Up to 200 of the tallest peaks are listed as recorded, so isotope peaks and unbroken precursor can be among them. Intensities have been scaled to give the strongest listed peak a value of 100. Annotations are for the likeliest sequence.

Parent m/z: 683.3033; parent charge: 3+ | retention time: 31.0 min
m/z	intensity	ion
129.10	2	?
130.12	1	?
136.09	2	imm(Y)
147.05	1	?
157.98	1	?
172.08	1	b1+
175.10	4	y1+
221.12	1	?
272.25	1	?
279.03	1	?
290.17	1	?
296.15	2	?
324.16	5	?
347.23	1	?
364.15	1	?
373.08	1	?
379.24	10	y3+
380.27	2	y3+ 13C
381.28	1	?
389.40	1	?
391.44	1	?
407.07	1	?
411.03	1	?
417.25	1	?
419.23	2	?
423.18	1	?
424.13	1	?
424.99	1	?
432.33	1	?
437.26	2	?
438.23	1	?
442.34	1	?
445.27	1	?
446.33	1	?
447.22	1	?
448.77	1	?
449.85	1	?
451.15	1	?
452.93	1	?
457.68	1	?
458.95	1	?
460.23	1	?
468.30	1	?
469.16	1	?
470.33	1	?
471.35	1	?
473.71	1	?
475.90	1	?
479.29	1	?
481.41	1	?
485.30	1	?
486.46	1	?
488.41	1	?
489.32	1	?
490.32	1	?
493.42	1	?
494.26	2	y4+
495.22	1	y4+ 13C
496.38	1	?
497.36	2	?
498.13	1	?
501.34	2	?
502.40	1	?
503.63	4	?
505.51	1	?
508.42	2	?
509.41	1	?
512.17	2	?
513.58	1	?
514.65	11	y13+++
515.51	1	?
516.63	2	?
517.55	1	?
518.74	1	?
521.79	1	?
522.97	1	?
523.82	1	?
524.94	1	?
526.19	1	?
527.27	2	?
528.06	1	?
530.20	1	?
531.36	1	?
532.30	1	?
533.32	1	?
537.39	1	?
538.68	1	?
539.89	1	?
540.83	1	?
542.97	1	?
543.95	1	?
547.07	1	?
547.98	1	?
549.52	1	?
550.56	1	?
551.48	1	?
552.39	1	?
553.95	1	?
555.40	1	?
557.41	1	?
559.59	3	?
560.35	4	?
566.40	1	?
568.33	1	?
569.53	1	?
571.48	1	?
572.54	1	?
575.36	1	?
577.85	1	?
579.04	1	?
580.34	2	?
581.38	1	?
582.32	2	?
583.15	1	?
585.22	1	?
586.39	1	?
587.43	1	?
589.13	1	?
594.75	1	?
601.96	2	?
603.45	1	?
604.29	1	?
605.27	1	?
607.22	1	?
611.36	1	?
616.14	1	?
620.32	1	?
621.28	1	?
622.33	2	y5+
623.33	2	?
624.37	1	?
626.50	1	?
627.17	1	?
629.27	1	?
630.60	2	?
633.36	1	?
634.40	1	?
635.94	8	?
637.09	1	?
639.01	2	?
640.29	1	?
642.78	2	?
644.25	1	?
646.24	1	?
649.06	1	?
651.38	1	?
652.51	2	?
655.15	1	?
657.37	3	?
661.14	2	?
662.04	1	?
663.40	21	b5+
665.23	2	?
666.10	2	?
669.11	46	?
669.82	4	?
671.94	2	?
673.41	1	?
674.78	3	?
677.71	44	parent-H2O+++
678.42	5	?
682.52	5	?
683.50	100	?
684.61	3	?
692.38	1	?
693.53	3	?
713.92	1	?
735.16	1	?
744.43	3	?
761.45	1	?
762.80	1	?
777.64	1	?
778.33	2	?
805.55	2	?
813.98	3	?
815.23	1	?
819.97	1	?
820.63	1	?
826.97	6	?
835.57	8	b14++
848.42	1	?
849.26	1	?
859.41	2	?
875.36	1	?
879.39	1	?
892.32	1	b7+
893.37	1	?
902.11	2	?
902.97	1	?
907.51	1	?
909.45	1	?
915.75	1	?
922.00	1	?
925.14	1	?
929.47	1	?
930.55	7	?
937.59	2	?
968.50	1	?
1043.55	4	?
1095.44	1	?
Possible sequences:
1. [Carbamyl]-QGYDRDNYGASRQDFGR: 75%
2. other: 25%
Measured neutral mass: 2046.888 Da

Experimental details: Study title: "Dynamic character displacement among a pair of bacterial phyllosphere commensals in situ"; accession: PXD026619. Species in the dataset: Rhizobium sp. Leaf68 and Sphingomonas sp. Leaf257. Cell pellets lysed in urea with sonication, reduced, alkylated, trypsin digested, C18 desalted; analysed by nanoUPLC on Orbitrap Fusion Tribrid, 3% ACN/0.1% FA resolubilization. Enzyme used for proteolysis: trypsin. Mass spectrometer: Orbitrap Fusion. Fragmentation method: HCD. The fragment scans are low resolution (about ±0.5 m/z).